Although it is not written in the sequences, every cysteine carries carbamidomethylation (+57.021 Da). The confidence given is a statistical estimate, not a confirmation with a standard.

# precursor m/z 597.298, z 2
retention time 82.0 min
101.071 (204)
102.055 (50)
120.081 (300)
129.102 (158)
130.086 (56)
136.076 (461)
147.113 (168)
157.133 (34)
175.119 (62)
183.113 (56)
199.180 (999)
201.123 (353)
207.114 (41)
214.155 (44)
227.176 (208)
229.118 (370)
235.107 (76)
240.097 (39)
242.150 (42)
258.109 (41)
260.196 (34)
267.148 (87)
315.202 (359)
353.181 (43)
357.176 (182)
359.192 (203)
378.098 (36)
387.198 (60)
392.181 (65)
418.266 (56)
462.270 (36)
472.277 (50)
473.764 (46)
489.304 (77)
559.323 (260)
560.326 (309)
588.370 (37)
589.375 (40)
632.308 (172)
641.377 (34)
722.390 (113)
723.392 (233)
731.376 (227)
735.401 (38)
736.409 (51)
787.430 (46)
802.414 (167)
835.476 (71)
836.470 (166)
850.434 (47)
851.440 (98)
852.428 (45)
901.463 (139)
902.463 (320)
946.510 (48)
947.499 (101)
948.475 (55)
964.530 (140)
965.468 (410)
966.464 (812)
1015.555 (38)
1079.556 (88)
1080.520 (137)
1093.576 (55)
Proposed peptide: LDYAVCLPDK (prob. 0.99)
Modifications: only the fixed ones; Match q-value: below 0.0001; Precursor neutral mass: 1192.581 Da; Stretches of unproven order: L1-D2, P8-D9
Identified fragments: 147.11 (y1); 359.19 (y3); 472.28 (y4); 632.31 (y5); 731.38 (y6); 802.41 (y7); 965.47 (y8); 229.12 (b2); 392.18 (b3); 129.10 (y1-H2O); 130.09 (y1-NH3); 201.12 (a2); 136.08 (immonium Y)

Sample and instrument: The protease used was trypsin. Instrument = Orbitrap Exploris 480; fragmentation = HCD.